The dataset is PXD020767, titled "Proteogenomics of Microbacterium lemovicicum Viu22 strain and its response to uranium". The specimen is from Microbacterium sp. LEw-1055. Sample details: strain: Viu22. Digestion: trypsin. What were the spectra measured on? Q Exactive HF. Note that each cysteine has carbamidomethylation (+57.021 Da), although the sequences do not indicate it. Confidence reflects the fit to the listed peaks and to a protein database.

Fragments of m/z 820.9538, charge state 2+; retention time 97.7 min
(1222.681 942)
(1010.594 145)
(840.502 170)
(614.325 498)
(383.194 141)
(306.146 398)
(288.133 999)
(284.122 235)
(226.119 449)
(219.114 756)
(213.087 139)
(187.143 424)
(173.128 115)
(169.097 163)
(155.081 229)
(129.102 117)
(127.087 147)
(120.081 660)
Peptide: FASIPDAVLIPVEGGR (confidence 0.90)
Calculated mass: 1639.8934 Da
Precursor error: -0.2 ppm
Explained intensity: 76%
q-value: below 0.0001
Precursor neutral mass: 1639.893 Da
Peak identities:
- Imm-F, 120.081
- internal-PD, 213.087
- b2, 219.114
- internal-PDA, 284.122
- b3-H2O, 288.133
- b3, 306.146
- internal-PDAV, 383.194
- y6, 614.325
- y8, 840.502
- y10, 1010.594
- y12, 1222.681